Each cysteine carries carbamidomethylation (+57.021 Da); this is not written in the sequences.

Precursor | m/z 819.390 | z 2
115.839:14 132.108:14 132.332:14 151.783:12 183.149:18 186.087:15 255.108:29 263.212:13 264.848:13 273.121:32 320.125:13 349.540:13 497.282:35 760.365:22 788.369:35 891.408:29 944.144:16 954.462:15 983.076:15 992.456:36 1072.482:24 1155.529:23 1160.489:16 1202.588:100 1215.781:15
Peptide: ANSYPITMSGGQQQR, 90%
PTMs: none | Chemical formula: C67H108N22O24S | Theoretical neutral mass: 1636.7628 Da | Share of listed intensity explained: 48% | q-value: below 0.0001 | Measured neutral mass: 1636.765 Da | Stretches of unproven order: A1-N2, P5-I6, S9-R15
Annotated peaks: 186.087 = b2 | 255.108 = b3-18 | 273.121 = b3 | 320.125 = internal-TMS | 760.365 = y7 | 891.408 = y8 | 992.456 = y9 | 1202.588 = y11

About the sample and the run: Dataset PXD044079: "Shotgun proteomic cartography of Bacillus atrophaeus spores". Organism of origin: Bacillus atrophaeus ATCC 9372. Sample conditions: strain: ATCC 9372; material: spores; extract: SDS-PAGE single band, trypsin digest. Enzyme: trypsin. The instrument was Q Exactive HF.